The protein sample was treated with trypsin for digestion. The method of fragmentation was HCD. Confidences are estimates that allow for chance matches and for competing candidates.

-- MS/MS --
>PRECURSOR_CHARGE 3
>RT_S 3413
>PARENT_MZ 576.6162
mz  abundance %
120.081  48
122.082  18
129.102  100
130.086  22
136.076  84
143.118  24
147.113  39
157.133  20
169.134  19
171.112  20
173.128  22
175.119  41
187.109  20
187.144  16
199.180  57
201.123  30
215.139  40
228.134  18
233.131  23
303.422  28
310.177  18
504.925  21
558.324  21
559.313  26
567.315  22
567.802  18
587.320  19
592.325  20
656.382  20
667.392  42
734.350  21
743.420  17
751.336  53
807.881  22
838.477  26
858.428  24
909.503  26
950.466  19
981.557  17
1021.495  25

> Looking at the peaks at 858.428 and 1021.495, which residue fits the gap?
Observed difference: 163.067. Matching residue: tyrosine (Y). Residue mass: 163.063.

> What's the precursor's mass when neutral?
Neutral mass: 1726.827 Da; formula: (m/z − 1.00728) × 3.

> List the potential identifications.
1. LIDNNHYDSPAIAER	almost certain

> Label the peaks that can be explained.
{"imm(Y)": 136.08, "y1": 175.12, "a2": 199.18, "y5": 559.31, "y6": 656.38, "y13(2+)": 751.34, "y14(2+)": 807.88, "y8": 858.43, "y9": 1021.50}

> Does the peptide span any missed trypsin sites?
No missed cleavages.

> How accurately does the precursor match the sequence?
m/z calculated: 576.6164. Resulting error: -0.4 ppm.